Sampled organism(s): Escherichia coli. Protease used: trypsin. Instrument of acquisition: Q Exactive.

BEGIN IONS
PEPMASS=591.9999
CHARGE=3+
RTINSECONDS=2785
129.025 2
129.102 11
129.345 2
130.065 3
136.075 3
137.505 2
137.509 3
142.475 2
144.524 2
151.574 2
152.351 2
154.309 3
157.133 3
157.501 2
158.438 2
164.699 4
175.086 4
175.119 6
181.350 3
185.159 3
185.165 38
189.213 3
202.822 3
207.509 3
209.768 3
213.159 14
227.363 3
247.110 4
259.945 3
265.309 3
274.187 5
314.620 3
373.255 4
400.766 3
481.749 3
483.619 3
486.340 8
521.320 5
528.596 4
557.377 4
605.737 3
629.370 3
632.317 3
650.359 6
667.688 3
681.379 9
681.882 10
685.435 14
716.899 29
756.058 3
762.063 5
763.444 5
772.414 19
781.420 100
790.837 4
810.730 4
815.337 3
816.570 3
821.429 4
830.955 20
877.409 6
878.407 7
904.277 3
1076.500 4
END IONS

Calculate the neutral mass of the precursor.
Evaluating 3 × (m/z − 1.00728) gives 1772.978 Da.

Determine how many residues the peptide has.
Residues: 15.

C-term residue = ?
Arginine, i.e. R.

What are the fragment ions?
136.075 -> immonium Y; 175.119 -> y1; 185.165 -> a2; 213.159 -> b2; 274.187 -> y2; 373.255 -> y3; 486.340 -> y4; 557.377 -> y5; 681.379 -> y11^2; 681.882 -> y11^2 M+1; 685.435 -> y6; 716.899 -> y12^2; 772.414 -> y13-H2O^2; 781.420 -> y13^2; 830.955 -> y14^2

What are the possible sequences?
LVEAYRELDQALVVR [99%]

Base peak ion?
The peak at m/z 781.420 is assigned to y13^2, which represents the last 13 residues (EAYRELDQALVVR), charge 2+.

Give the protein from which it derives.
G/U mismatch-specific DNA glycosylase (mug, Q8XAN4), residues 152 to 166.